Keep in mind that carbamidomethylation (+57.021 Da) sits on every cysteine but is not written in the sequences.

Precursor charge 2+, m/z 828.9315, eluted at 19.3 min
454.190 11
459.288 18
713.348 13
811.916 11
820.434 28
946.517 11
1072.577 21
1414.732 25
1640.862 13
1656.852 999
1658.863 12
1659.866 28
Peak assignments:
459.288,y4
1072.577,y9
1414.732,y12 +NDL
713.348,b6
454.190,b4-H2O
820.434,precursor-NH3^2+
1656.852,precursor
Call: EINDLQKENNALQK - good, 90%
Mods: none; Formula: C69H117N21O26; Share of listed intensity explained: 94%; Bonds covered: 4 of 13; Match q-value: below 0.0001; Source protein: Outer membrane protein, cobalt-zinc-cadmium efflux system (SAMN05444388_10747, A0A1M5QJG1); Precursor neutral mass: 1655.848 Da; Stretches of unproven order: E1-I2, N3-L5, K7-N10, A11-K14

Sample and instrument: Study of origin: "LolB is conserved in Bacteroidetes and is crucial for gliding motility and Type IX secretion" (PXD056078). The sample was prepared from Flavobacterium johnsoniae. Proteins were proteolysed with trypsin. Note that the instrument was timsTOF Pro.